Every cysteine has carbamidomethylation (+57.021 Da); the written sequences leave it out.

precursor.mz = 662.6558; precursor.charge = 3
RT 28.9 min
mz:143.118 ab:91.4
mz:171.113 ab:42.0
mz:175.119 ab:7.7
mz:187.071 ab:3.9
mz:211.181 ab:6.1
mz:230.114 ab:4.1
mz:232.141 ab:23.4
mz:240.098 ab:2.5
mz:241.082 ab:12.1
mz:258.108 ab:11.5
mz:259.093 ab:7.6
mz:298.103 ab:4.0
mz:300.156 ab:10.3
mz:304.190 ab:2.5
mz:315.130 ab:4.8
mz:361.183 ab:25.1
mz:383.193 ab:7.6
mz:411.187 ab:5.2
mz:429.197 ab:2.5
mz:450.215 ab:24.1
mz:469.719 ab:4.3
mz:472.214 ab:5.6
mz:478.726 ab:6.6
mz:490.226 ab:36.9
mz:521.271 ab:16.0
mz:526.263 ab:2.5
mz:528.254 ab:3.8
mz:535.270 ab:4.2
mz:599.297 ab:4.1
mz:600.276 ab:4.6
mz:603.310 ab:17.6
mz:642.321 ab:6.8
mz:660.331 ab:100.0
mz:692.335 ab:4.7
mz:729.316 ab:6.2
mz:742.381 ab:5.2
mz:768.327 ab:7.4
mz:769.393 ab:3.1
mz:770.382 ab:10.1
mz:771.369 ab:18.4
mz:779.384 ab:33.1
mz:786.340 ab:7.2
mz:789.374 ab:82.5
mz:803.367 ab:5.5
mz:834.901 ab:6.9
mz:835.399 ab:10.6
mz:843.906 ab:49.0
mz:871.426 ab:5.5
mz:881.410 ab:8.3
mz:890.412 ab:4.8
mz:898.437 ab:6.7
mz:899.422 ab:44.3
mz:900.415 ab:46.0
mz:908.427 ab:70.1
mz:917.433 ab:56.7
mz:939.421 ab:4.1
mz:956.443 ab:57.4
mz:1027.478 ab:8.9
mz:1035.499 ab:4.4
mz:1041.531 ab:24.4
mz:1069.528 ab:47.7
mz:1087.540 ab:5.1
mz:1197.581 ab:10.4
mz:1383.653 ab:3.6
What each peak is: a2+ = 143.118 | b2+ = 171.113 | y1+ = 175.119 | internal-EG = 187.071 | internal-QE-CO = 230.114 | y2+ = 232.141 | internal-QE-H2O = 240.098 | internal-EE-H2O = 241.082 | internal-QE = 258.108 | internal-EE = 259.093 | b3+ = 300.156 | internal-QEG = 315.130 | y3+ = 361.183 | b4-H2O+ = 411.187 | b4+ = 429.197 | b8++ = 450.215 | b9-H2O++ = 469.719 | y4-H2O+ = 472.214 | b9++ = 478.726 | y4+ = 490.226 | b10-H2O++ = 526.263 | b10++ = 535.270 | b11++ = 599.297 | y11-NH3++ = 600.276 | y5+ = 603.310 | b6+ = 642.321 | y6+ = 660.331 | b13++ = 692.335 | a7+ = 742.381 | b7+ = 770.382 | y7-H2O+ = 771.369 | y14++ = 779.384 | y7+ = 789.374 | y15-H2O++ = 834.901 | y15-NH3++ = 835.399 | y15++ = 843.906 | a8+ = 871.426 | b8-H2O+ = 881.410 | b8+ = 899.422 | y16++ = 908.427 | y8+ = 917.433 | b9-NH3+ = 939.421 | b9+ = 956.443 | a10+ = 1041.531 | b10+ = 1069.528 | y10+ = 1087.540 | b11+ = 1197.581 | b13+ = 1383.653
Putative peptide: GLEEGRQEGIQEGLEEGR
Probability: 99%
Runners-up: none
Mods: none
Monoisotopic mass: 1984.9450 Da
Share of listed intensity explained: 88%
Bonds covered: 15 of 17
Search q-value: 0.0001
From protein: Sll1542 protein (sll1542, P74675)
Residues: 224-241
Neutral mass: 1984.946 Da

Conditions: Species sampled: Synechocystis sp. PCC 6803 substr. GT-I. The digesting enzyme was trypsin. Fragmentation: HCD; instrument: Q Exactive HF.